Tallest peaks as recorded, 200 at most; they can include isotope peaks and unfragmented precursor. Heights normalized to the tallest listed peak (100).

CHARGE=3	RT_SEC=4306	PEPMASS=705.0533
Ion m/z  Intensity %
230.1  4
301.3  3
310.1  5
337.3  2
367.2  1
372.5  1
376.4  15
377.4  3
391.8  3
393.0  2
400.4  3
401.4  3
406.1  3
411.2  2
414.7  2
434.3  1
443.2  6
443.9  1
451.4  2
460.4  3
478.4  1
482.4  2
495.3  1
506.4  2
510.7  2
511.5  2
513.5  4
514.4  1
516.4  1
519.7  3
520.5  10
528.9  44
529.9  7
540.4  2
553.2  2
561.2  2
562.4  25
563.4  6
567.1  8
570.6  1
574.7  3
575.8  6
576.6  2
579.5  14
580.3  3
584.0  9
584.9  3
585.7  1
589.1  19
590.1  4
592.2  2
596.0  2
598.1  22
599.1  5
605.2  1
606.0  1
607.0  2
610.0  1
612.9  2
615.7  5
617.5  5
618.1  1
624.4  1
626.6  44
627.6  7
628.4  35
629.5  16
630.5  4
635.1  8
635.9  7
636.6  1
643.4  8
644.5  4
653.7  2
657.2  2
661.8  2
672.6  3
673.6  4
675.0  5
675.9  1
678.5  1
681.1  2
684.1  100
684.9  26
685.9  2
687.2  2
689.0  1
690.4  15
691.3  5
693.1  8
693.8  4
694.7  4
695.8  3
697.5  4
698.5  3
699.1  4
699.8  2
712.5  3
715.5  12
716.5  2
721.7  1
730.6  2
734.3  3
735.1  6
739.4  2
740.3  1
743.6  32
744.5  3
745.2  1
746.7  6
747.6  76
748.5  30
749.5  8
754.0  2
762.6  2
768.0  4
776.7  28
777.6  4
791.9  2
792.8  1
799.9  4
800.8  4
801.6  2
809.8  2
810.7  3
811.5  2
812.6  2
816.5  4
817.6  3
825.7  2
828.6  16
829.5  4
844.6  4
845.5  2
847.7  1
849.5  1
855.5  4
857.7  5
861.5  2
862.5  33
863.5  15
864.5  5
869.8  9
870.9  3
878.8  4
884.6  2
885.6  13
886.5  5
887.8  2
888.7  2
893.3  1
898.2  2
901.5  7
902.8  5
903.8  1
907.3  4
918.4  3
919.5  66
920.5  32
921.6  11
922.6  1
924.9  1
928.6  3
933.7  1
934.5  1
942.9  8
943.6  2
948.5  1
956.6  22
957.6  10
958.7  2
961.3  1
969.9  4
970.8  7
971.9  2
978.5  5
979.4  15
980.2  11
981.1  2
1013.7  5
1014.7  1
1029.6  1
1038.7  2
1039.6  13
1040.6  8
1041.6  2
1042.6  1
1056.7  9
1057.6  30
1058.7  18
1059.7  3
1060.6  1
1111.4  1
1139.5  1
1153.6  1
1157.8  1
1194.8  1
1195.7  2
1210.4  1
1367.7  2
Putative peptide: (+229.16)-AVLDSIGATHGN(+0.98)GQWK(+229.16) 99%
Elemental formula: C88[13C]8H151N23[15N]2O28
Monoisotopic mass: 2112.1369 Da
Precursor mass error: +0.5 ppm
Share of listed intensity explained: 63%
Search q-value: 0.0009
Residues the ladder does not order: L3-D4
Peak annotations: b12++ 684.1 | y4 747.6 | y6 919.5 | y7++ 528.9 | b11++ 626.6 | b4 628.4 | y5 862.5 | y6 13C 920.5 | y12++ 743.6 | b9 1057.6 | y4 13C 748.5 | b14++ 776.7 | y2 562.4 | b10++ 598.1 | b8 956.6 | b10-H2O++ 589.1 | b9 13C 1058.7 | b6 828.6 | b4 13C 629.5 | y1 376.4 | y5 13C 863.5 | y3 690.4 | y8++ 579.5 | b7 885.6 | b9-H2O or y7-NH3 1039.6 | b5 715.5 | b9-H2O++ 520.5 | b8 13C 957.6 | y7 1056.7 | b15++ 869.8 | y10++ 643.4 | y6-H2O 901.5 | y2 13C 563.4 | b7 13C 886.5 | y3 13C 691.3 | b6 13C 829.5 | b2 400.4 | y1 13C 377.4 | b1 301.3 | b5 13C 716.5

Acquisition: The sample was obtained from Synechococcus elongatus PCC 7942 = FACHB-805. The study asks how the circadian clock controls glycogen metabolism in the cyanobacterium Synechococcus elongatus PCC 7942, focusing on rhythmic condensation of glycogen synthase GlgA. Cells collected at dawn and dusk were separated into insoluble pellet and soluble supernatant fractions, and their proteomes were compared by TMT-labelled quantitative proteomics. The protein sample was treated with trypsin for digestion. Instrument = Orbitrap Fusion Lumos; fragmentation = CID. Low-resolution MS/MS; allow 0.5 m/z on fragment masses.